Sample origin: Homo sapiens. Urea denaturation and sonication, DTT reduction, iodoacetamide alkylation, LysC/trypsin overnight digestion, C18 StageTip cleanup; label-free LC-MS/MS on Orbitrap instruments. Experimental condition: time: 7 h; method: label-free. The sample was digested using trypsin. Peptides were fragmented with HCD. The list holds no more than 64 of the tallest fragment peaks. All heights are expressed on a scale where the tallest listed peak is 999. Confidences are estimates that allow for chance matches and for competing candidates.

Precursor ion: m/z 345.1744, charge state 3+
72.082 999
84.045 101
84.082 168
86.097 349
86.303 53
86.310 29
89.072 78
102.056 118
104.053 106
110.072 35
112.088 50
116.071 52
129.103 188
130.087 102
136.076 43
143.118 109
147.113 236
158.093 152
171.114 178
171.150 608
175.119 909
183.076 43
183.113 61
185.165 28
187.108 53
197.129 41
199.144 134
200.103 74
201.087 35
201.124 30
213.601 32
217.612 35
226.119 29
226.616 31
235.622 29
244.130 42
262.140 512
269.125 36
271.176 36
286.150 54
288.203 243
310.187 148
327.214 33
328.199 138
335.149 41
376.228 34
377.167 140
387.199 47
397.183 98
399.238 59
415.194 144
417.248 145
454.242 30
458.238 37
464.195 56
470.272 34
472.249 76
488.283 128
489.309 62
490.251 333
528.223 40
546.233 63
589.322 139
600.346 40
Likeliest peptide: EREMAEIR, firm
Error: -0.8 ppm
Backbone bonds with an ion: 6 of 7
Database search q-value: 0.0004
Precursor neutral mass: 1032.501 Da
Stretches of unproven order: E1-R2
Peak labels: 84.045 -> imm E-H2O, 86.097 -> imm L/I, 102.056 -> a1, 104.053 -> imm M, 112.088 -> imm R-NH3, 158.093 -> y1-NH3, 175.119 -> y1, 269.125 -> b2-NH3, 271.176 -> y2-NH3, 286.150 -> b2, 288.203 -> y2, 387.199 -> a3, 397.183 -> b3-H2O, 399.238 -> y3-H2O, 415.194 -> b3, 417.248 -> y3, 470.272 -> y4-H2O, 488.283 -> y4, 528.223 -> b4-H2O, 546.233 -> b4